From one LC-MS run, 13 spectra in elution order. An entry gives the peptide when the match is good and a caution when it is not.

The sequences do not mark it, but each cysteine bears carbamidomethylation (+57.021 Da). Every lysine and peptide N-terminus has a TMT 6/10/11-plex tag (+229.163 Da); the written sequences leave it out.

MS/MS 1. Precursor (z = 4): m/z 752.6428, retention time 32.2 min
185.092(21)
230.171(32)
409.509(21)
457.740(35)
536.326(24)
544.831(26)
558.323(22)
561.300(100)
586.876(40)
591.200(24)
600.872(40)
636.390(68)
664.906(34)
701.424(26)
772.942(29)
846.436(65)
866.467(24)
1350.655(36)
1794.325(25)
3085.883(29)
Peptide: VDKGTAGLAGTDGETTTQGLDGLSER - 60%
Assignments:
tag ion 230.171
y5 561.300
b8(2+) 600.872
b9(2+) 636.390
b10(2+) 664.906
b12(2+) 772.942
y8 846.436

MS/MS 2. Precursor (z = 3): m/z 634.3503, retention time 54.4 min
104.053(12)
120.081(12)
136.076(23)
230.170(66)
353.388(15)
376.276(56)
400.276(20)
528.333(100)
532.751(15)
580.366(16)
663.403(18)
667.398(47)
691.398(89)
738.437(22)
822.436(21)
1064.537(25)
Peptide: GLQYMQGGVASGFK - 90%
Assignments:
M immonium 104.053
F immonium 120.081
Y immonium 136.076
tag ion 230.170
y1 376.276
b2 400.276
b3 528.333
y3 580.366
a4 663.403
y4 667.398
b4 691.398
y5 738.437
b5 822.436
b8 1064.537

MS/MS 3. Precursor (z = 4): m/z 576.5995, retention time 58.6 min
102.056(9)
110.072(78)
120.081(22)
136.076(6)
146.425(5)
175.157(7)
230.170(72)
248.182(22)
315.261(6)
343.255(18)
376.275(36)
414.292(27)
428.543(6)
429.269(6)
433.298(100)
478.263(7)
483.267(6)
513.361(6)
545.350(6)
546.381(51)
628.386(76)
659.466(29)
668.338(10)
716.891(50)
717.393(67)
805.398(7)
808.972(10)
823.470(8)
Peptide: LAVDHEAVRPDLVILGK - 99%
Assignments:
E immonium 102.056
H immonium 110.072
tag ion 230.170
a1 315.261
b1 343.255
y1 376.275
b2 414.292
y2 433.298
b11(3+) 478.263
b7(2+) 483.267
b3 513.361
y3 546.381
b4 628.386
y4 659.466
b11(2+) 716.891
b11(2+) M+1 717.393

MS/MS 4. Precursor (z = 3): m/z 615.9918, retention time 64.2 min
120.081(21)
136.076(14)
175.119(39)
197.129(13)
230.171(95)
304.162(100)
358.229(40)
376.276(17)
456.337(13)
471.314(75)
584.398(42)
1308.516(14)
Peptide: AGLLGQLEEMRDER - 90%
Assignments:
y1 175.119
tag ion 230.171
y2 304.162
b2 358.229
b3 471.314
b4 584.398

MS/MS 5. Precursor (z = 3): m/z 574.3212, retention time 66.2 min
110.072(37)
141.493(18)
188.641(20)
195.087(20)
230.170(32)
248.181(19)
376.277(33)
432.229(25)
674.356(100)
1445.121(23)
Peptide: SDLEMQIEGLK - 90%
Assignments:
y1(2+) 188.641
tag ion 230.170
y1 376.277
b2 432.229
b4 674.356

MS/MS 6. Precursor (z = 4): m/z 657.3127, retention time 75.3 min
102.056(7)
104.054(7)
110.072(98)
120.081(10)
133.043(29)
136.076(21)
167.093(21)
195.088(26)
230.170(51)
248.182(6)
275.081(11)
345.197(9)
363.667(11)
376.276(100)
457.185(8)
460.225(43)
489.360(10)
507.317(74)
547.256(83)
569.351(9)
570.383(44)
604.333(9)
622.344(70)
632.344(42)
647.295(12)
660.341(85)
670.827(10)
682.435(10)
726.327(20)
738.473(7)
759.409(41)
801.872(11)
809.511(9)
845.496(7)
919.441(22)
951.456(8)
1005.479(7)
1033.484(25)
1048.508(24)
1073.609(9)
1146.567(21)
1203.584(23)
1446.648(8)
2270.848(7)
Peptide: DDSIVCNIGHFDCEIDMK - 99%
Assignments:
E immonium 102.056
M immonium 104.054
H immonium 110.072
F immonium 120.081
C(cam) immonium 133.043
internal-GH-28 167.093
internal-GH 195.088
tag ion 230.170
internal-CN 275.081
b1 345.197
y1 376.276
internal-GHFD 457.185
b2 460.225
y2 507.317
b3 547.256
y3-18 604.333
y3 622.344
a4 632.344
b4 660.341
b10(2+) 670.827
b5 759.409
b12(2+) 801.872
b6 919.441
b7 1033.484
b8 1146.567
b9 1203.584

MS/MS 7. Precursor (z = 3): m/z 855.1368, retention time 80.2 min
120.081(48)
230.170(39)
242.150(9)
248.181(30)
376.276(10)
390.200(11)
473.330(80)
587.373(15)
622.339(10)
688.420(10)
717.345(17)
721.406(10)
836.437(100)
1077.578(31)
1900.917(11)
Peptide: FTGSVDIQVVGDDLTVTNPK - 90%
Assignments:
F immonium 120.081
tag ion 230.170
internal-IQ 242.150
y1 376.276
y2 473.330
y3 587.373
b4 622.339
y4 688.420
b5 721.406
b6 836.437
b8 1077.578

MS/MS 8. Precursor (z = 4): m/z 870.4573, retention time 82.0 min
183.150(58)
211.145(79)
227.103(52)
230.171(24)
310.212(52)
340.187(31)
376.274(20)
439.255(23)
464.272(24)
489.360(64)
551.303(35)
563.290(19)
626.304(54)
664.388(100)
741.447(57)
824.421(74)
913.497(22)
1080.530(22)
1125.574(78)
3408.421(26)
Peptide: YASICQQNGLVPIVEPEILPDGDHDLK - 90%
Assignments:
internal-PI-28 183.150
internal-PI 211.145
internal-EP 227.103
tag ion 230.171
internal-LVP 310.212
internal-PEI 340.187
y1 376.274
internal-PIVE 439.255
b2 464.272
y2 489.360
b3 551.303
y8(2+) 563.290
b4 664.388
y4 741.447
b5 824.421
y6 913.497
b7 1080.530
y8 1125.574

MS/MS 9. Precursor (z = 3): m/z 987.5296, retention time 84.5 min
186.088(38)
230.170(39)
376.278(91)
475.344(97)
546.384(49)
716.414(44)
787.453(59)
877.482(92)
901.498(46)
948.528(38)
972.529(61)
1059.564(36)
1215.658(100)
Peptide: GGTVTAANASGVSDGAAAVIIASEDAVK - 90%
Assignments:
internal-AN 186.088
tag ion 230.170
y1 376.278
y2 475.344
y3 546.384
b6 716.414
b7 787.453
y6 877.482
b8 901.498
y7 948.528
b9 972.529
b10 1059.564
b12 1215.658

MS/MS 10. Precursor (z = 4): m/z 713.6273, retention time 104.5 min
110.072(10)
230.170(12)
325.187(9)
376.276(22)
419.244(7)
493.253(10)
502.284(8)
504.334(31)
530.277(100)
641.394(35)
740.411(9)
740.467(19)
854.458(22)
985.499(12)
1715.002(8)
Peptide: DGQPLNMILDDGGDLTNLVHQK - 90%
Assignments:
H immonium 110.072
tag ion 230.170
internal-PLN 325.187
y1 376.276
a3 502.284
y2 504.334
b3 530.277
y3 641.394
b5 740.411
y4 740.467
b6 854.458
b7 985.499

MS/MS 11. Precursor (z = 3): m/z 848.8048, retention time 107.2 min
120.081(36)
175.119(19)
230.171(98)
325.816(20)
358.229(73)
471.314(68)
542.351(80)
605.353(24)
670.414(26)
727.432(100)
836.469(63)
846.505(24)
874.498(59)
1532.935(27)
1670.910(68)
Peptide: QIAQGFPGLIEELEEKER - 90%
Assignments:
F immonium 120.081
y1 175.119
tag ion 230.171
b1 358.229
b2 471.314
b3 542.351
b4 670.414
b5 727.432
a6 846.505
b6 874.498
y12 1670.910

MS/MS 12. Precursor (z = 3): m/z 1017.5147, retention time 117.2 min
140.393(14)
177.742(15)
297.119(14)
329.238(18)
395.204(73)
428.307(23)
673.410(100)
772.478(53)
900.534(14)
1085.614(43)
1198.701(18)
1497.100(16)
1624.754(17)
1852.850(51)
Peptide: VVSTGVQQGIPMPSFTTALSFYDGYR - 90%
Assignments:
b1 329.238
y3 395.204
b2 428.307
b5 673.410
b6 772.478
b7 900.534
b9 1085.614
b10 1198.701
y14 1624.754
y16 1852.850

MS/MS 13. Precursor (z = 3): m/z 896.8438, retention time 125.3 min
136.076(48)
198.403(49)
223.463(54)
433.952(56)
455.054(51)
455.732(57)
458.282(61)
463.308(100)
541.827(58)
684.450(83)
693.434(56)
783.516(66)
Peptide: LDILVNNAYAGVQAILDNVSK - 60%
Assignments:
Y immonium 136.076
b2 458.282
y2 463.308
b4 684.450
b5 783.516

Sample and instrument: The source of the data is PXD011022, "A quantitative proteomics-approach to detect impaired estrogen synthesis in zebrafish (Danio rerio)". Sample from Danio rerio. The sample: material: liver; time: 21 days exposure. Digestion was done with trypsin. Spectrometer: Q Exactive.